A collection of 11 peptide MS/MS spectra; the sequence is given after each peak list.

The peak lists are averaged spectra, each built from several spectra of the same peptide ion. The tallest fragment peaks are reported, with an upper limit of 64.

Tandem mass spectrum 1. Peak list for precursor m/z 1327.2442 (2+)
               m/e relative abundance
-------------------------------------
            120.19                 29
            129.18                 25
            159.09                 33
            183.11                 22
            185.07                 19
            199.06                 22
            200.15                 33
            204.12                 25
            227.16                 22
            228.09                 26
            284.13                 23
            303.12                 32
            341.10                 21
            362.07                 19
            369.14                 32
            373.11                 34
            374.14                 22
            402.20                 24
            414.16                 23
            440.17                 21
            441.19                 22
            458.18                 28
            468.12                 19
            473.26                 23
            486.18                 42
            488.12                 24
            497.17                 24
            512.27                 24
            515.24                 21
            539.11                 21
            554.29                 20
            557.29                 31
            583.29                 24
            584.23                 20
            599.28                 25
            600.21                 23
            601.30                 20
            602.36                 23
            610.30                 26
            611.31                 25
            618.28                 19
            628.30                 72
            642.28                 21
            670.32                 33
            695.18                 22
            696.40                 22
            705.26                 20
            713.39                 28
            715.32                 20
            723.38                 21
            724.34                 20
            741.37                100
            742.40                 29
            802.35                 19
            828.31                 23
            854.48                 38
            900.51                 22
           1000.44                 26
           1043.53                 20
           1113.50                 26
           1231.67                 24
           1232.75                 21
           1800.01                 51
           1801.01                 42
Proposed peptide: GSDILIAAIPEFVGENVQIIVLGTGK
Probability: 0.90
Peak annotations: 204.12: y2; 362.07: y4; 1800.01: y17; 900.51: y17++; 373.11: b4; 486.18: b5; 599.28: b6; 670.32: b7; 741.37: b8; 854.48: b9; 557.29: y6-NH3; 468.12: b5-H2O; 723.38: b8-H2O; 642.28: a7; 713.39: a8; 458.18: a5 or y5-NH3; 742.40: b8 isotope; 1801.01: y17 isotope

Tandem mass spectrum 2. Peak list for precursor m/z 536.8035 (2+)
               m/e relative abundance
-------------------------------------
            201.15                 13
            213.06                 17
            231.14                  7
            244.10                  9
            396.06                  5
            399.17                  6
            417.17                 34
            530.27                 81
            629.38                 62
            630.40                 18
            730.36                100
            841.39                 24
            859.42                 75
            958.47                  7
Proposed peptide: GGVETVLIER
Probability: 0.99
Peak annotations: 417.17: y3; 530.27: y4; 629.38: y5; 730.36: y6; 859.42: y7; 958.47: y8; 399.17: y3-H2O; 841.39: y7-H2O; 630.40: y5 isotope

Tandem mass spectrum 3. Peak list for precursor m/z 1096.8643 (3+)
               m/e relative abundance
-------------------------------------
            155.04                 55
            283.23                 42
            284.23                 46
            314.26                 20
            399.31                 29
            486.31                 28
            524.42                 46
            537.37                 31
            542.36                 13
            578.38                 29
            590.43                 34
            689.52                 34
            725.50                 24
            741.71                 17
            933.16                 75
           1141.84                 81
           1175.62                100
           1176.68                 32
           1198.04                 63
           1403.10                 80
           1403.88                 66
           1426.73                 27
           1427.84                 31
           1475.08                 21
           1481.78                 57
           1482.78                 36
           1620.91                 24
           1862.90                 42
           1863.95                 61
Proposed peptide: GPWGSPVDVIMTADPANVAHVFTSNFGNYPK
Probability: 0.90
Peak annotations: 578.38: y5; 725.50: y6; 1481.78: y13; 741.71: y13++; 1862.90: y17; 1198.04: y22++; 1403.10: y26++; 1475.08: y28++; 155.04: b2; 1426.73: b14; 1482.78: y13 isotope

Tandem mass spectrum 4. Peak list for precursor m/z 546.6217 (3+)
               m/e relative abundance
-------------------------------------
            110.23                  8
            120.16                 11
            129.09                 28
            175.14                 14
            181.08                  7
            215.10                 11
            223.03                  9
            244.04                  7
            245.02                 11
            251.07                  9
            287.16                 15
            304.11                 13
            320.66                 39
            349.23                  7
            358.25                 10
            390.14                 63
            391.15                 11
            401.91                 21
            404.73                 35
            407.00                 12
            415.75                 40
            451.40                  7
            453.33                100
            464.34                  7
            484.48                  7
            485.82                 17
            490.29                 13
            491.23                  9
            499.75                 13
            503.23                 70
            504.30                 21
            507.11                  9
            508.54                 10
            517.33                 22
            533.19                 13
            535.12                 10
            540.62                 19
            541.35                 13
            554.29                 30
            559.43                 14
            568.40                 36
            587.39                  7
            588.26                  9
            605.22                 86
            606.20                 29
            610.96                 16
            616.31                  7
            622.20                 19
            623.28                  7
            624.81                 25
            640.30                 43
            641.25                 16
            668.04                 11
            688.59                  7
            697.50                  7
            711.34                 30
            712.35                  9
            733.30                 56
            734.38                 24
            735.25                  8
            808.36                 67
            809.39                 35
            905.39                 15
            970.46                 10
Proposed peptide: FRGEDKPPAHLGASR
Probability: 0.99
Peak annotations: 175.14: y1; 390.14: y4; 503.23: y5; 640.30: y6; 320.66: y6++; 711.34: y7; 808.36: y8; 404.73: y8++; 905.39: y9; 453.33: y9++; 517.33: y10++; 668.04: y13++; 304.11: b2; 181.08: b3++; 490.29: b4; 605.22: b5; 733.30: b6; 415.75: b7++; 464.34: b8++; 499.75: b9++; 568.40: b10++; 624.81: b11++; 244.04: y2-H2O; 287.16: b2-NH3; 588.26: b5-NH3; 559.43: b10-H2O++; 540.62: precursor-H2O+++; 391.15: y4 isotope; 504.30: y5 isotope; 606.20: b5 isotope; 641.25: y6 isotope; 712.35: y7 isotope; 734.38: b6 isotope; 809.39: y8 isotope

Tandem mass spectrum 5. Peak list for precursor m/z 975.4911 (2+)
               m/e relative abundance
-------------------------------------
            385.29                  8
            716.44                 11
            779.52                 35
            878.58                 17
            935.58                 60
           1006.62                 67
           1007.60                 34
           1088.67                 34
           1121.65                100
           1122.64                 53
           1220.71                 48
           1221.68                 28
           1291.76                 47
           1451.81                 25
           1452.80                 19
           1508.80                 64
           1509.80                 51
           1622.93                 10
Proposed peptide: ISGALGC[+57.0215]AVDAGVYDGVVAR
Probability: 0.90
Peak annotations: 779.52: y7; 878.58: y8; 935.58: y9; 1006.62: y10; 1121.65: y11; 1220.71: y12; 1291.76: y13; 1451.81: y14; 1508.80: y15; 1007.60: y10 isotope; 1122.64: y11 isotope; 1221.68: y12 isotope; 1452.80: y14 isotope; 1509.80: y15 isotope

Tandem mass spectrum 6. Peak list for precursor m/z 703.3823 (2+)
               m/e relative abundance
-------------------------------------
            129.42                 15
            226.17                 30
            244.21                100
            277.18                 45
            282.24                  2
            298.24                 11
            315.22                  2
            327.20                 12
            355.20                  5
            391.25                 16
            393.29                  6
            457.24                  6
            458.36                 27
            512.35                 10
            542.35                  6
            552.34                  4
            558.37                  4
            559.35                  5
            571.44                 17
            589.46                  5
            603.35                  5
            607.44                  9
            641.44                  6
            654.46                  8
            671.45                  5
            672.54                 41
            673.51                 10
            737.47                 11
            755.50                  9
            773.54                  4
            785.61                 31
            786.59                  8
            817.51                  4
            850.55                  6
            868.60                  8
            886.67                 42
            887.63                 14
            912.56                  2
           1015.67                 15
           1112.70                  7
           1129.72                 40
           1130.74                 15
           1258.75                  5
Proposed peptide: FENETLTITLPK
Probability: 0.99
Peak annotations: 244.21: y2; 458.36: y4; 571.44: y5; 672.54: y6; 785.61: y7; 393.29: y7++; 886.67: y8; 1015.67: y9; 1129.72: y10; 1258.75: y11; 277.18: b2; 391.25: b3; 226.17: y2-H2O; 654.46: y6-H2O; 868.60: y8-H2O; 1112.70: y10-NH3; 603.35: b5-H2O; 817.51: b7-H2O; 673.51: y6 isotope; 786.59: y7 isotope; 887.63: y8 isotope; 1130.74: y10 isotope

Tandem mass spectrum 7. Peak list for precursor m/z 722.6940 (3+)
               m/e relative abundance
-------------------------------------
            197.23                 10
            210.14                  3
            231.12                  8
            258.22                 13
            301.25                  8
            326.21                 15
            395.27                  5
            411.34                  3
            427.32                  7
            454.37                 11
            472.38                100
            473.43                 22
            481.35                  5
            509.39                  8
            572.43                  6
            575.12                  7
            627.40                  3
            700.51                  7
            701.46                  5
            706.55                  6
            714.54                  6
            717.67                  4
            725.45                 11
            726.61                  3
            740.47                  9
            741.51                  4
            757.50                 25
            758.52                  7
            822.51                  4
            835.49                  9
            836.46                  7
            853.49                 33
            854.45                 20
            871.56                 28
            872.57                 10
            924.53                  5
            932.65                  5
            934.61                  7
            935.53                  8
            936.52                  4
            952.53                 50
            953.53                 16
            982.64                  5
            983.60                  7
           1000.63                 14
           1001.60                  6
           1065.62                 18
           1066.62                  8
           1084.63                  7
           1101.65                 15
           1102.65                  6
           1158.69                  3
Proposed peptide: INSGHQSEVLTENGEVPVEK
Probability: 0.90
Peak annotations: 472.38: y4; 700.51: y6; 757.50: y7; 871.56: y8; 1000.63: y9; 1101.65: y10; 509.39: b5; 853.49: b8; 952.53: b9; 1065.62: b10; 258.22: y2-H2O; 454.37: y4-H2O; 740.47: y7-NH3; 982.64: y9-H2O; 983.60: y9-NH3; 1084.63: y10-NH3; 210.14: b2-H2O; 835.49: b8-H2O; 934.61: b9-H2O; 935.53: b9-NH3; 481.35: a5; 924.53: a9; 473.43: y4 isotope; 741.51: y7-NH3 isotope; 758.52: y7 isotope; 854.45: b8 isotope; 872.57: y8 isotope; 936.52: b9-NH3 isotope; 953.53: b9 isotope; 1066.62: b10 isotope; 1102.65: y10 isotope

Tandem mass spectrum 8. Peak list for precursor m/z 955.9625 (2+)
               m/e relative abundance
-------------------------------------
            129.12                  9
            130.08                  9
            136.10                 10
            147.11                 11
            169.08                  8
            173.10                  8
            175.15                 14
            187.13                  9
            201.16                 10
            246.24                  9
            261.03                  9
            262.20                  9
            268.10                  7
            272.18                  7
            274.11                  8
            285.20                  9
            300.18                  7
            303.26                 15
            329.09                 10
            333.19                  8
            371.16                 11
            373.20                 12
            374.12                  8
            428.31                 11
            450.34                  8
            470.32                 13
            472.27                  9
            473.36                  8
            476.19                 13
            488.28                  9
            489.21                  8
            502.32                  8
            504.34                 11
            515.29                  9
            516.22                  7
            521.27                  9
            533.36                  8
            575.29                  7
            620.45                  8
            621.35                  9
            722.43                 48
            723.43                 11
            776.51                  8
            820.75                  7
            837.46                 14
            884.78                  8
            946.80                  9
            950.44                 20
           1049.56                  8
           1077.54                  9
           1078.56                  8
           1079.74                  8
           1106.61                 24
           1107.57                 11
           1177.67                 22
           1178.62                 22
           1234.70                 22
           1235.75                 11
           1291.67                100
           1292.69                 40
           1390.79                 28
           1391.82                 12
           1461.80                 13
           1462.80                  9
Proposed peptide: GMNFAVGGAGVLDTGNFQR
Probability: 0.99
Peak annotations: 175.15: y1; 621.35: y5; 722.43: y6; 837.46: y7; 950.44: y8; 1049.56: y9; 1106.61: y10; 1177.67: y11; 1234.70: y12; 1291.67: y13; 1390.79: y14; 1461.80: y15; 521.27: b5; 620.45: b6; 504.34: b5-NH3; 285.20: b3-H2O or y2-H2O; 303.26: y2 or b3; 450.34: y3 or b4; 723.43: y6 isotope; 1107.57: y10 isotope; 1235.75: y12 isotope; 1292.69: y13 isotope; 1391.82: y14 isotope; 1462.80: y15 isotope

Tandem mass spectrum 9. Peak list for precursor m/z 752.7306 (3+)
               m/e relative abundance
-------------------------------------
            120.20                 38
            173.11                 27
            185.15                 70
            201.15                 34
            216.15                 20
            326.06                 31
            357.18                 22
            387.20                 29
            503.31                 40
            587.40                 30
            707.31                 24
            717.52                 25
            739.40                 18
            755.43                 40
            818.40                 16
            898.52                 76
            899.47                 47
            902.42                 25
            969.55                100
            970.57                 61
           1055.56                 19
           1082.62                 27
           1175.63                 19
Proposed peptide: KWAELESGATTIAFTPLHQR
Probability: 0.90
Peak annotations: 326.06: y5++; 898.52: y7; 969.55: y8; 1082.62: y9; 707.31: y13++; 739.40: b6-H2O; 1055.56: b10-H2O or y19-H2O++; 120.20: imm. F; 899.47: y7 isotope; 970.57: y8 isotope

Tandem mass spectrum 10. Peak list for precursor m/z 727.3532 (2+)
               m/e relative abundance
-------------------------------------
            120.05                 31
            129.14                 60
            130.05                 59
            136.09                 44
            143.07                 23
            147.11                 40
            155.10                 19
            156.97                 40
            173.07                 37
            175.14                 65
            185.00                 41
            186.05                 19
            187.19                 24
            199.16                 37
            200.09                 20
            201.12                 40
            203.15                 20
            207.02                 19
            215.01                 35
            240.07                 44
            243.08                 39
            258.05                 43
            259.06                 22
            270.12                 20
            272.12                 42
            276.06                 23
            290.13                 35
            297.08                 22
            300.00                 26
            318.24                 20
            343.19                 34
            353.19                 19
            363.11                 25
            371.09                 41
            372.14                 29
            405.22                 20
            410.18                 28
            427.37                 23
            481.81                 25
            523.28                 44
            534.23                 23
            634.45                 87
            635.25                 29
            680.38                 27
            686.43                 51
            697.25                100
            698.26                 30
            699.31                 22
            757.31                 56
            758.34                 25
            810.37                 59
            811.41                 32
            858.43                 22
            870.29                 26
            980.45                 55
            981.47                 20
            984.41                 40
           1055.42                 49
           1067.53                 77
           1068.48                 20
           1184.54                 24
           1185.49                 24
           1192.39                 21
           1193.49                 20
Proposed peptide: GVIEANLAYC[+57.0215]SEK
Probability: 0.99
Peak annotations: 147.11: y1; 276.06: y2; 363.11: y3; 523.28: y4; 686.43: y5; 757.31: y6; 870.29: y7; 984.41: y8; 1055.42: y9; 1184.54: y10; 156.97: b2; 270.12: b3; 697.25: b7; 680.38: b7-NH3; 129.14: a2 or y1-H2O; 136.09: imm. Y; 698.26: b7 isotope; 758.34: y6 isotope

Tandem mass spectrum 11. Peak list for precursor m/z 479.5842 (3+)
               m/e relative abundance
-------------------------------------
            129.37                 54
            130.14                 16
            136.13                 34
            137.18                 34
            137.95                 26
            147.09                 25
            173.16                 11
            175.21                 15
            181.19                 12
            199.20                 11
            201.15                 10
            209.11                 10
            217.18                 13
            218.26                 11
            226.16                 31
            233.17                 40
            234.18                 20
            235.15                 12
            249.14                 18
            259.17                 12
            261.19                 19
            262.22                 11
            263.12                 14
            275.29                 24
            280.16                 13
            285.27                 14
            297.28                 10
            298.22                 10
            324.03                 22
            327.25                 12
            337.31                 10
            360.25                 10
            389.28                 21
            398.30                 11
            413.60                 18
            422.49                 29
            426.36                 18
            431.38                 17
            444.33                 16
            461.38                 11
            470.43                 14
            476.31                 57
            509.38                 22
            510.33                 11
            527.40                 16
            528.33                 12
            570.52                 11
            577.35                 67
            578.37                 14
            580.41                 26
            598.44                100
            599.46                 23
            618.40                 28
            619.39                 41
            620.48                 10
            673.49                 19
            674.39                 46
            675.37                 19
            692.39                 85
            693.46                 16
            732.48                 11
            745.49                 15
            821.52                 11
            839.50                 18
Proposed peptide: KPTVTAFDTSNGAK
Probability: 0.99
Peak annotations: 147.09: y1; 275.29: y3; 389.28: y4; 476.31: y5; 577.35: y6; 692.39: y7; 839.50: y8; 226.16: b2; 327.25: b3; 426.36: b4; 527.40: b5; 598.44: b6; 745.49: b7; 201.15: y2-NH3; 509.38: b5-H2O; 580.41: b6-H2O; 398.30: a4; 578.37: y6 isotope; 599.46: b6 isotope; 693.46: y7 isotope

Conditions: Taxonomy: Zea mays. Fragmentation method: HCD. Fragment tolerance: 0.5 m/z.